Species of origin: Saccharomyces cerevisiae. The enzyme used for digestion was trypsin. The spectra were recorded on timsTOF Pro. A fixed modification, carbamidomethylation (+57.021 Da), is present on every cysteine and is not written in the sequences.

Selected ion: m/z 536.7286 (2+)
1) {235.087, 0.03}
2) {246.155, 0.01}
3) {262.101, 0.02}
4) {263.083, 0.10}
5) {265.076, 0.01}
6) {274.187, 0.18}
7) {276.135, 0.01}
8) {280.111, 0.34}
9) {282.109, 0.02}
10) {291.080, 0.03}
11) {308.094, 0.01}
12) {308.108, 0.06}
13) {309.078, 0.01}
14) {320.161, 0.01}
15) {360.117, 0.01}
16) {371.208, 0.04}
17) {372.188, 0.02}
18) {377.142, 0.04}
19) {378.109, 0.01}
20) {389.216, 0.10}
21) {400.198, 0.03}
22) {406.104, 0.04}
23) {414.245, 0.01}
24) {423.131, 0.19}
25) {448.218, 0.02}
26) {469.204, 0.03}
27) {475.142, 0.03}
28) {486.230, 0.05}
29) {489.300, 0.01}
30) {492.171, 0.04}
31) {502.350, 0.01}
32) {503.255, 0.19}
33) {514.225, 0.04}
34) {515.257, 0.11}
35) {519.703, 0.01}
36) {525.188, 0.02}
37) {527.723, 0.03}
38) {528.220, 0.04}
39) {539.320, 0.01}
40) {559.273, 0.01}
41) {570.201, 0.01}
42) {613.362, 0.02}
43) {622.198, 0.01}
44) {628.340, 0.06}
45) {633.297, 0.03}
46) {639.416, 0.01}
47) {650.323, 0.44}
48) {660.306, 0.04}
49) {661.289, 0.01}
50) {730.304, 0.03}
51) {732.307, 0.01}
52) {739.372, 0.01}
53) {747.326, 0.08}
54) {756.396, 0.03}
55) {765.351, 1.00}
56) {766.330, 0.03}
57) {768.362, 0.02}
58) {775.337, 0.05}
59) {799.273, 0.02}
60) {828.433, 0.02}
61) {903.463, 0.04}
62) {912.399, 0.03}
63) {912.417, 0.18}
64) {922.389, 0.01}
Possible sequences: {"CFDFNDVR": "near certain, 99%"}
Elemental formula: C46H65N13O15S; Calculated monoisotopic mass: 1071.4444 Da; Error: -1.6 ppm; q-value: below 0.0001; Taxon: Saccharomyces cerevisiae; Neutral mass: 1071.443 Da; Stretches of unproven order: V7-R8
Annotated peaks:
- y_2, 274.19
- a_2, 280.11
- b_2, 308.11
- y_3-18, 371.21
- y_3-17, 372.19
- DFN internal, 377.14
- y_3, 389.22
- b_3, 423.13
- y_4-17, 486.23
- DFND internal, 492.17
- y_4, 503.26
- precursor-18^2+, 527.72
- precursor-17^2+, 528.22
- b_4, 570.20
- y_5-17, 633.30
- y_5, 650.32
- y_6, 765.35
- b_6, 799.27
- y_7, 912.42